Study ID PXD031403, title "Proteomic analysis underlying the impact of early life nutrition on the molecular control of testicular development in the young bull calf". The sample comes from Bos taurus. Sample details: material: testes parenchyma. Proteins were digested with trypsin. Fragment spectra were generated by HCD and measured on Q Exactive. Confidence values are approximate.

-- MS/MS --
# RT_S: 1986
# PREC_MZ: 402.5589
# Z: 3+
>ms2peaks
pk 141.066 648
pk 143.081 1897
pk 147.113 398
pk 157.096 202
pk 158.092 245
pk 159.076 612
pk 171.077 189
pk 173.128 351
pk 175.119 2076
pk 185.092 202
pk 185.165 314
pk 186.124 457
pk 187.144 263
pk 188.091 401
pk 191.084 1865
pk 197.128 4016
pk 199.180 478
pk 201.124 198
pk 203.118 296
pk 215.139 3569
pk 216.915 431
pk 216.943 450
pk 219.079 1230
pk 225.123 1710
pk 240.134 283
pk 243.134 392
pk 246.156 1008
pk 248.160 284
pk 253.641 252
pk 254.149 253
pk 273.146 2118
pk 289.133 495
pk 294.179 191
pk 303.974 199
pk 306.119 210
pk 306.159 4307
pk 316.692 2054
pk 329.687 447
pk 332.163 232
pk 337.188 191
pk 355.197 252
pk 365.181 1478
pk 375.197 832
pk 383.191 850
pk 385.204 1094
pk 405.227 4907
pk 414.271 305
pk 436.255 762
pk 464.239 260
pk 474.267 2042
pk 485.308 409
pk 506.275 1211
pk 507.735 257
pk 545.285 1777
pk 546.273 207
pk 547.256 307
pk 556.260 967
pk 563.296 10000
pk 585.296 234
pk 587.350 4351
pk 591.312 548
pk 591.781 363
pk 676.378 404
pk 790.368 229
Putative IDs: {"SGLHLLAHETK": "45%"}
Neutral mass: 1204.655 Da
Assigned peaks:
  147.113 y_1
  248.160 y_2
  240.134 b_3-H2O
  585.296 y_5